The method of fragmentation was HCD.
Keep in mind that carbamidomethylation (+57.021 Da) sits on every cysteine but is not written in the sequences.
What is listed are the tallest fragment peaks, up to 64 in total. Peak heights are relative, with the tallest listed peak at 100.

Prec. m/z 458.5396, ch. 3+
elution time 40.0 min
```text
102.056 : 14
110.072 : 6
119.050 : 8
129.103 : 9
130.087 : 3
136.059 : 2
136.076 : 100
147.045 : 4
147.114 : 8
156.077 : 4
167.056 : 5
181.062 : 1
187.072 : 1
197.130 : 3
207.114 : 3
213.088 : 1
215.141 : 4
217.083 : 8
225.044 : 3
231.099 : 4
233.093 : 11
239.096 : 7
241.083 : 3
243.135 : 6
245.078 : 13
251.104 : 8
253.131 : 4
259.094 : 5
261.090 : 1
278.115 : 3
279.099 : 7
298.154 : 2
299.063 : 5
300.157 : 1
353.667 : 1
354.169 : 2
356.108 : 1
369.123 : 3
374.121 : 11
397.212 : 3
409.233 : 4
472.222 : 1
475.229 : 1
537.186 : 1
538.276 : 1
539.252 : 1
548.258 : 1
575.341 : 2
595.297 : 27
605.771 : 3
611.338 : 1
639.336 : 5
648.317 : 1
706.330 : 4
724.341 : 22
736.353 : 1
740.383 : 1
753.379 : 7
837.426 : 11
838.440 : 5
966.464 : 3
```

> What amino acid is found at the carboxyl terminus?
Residue: histidine (H).

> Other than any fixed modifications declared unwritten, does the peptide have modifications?
No, nothing to report.

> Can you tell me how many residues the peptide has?
Residue count: 11.

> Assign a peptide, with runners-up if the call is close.
YDEELEGERPH (very high, 99%)

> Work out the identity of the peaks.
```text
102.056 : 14 E immonium
110.072 : 6 H immonium
119.050 : 8 n/a
129.103 : 9 n/a
130.087 : 3 n/a
136.059 : 2 n/a
136.076 : 100 Y immonium
147.045 : 4 n/a
147.114 : 8 n/a
156.077 : 4 y1
167.056 : 5 n/a
181.062 : 1 n/a
187.072 : 1 int. EG
197.130 : 3 n/a
207.114 : 3 n/a
213.088 : 1 n/a
215.141 : 4 int. EL-CO
217.083 : 8 int. DE-CO
225.044 : 3 n/a
231.099 : 4 int. EE-CO
233.093 : 11 n/a
239.096 : 7 n/a
241.083 : 3 int. EE-H2O
243.135 : 6 int. EL
245.078 : 13 int. DE
251.104 : 8 a2
253.131 : 4 y2
259.094 : 5 int. EE
261.090 : 1 b2-H2O
278.115 : 3 n/a
279.099 : 7 b2
298.154 : 2 y5 2+
299.063 : 5 n/a
300.157 : 1 int. LEG
353.667 : 1 y6-H2O 2+
354.169 : 2 n/a
356.108 : 1 int. DEE-H2O
369.123 : 3 n/a
374.121 : 11 int. DEE
397.212 : 3 n/a
409.233 : 4 y3
472.222 : 1 n/a
475.229 : 1 y8-NH3 2+
537.186 : 1 b4
538.276 : 1 y4
539.252 : 1 y9-H2O 2+
548.258 : 1 y9 2+
575.341 : 2 n/a
595.297 : 27 y5
605.771 : 3 y10 2+
611.338 : 1 n/a
639.336 : 5 n/a
648.317 : 1 n/a
706.330 : 4 y6-H2O
724.341 : 22 y6
736.353 : 1 n/a
740.383 : 1 n/a
753.379 : 7 n/a
837.426 : 11 y7
838.440 : 5 n/a
966.464 : 3 y8
```

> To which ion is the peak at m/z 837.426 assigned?
Identity of m/z 837.426: y7 - the last 7 residues (LEGERPH), charge 1+.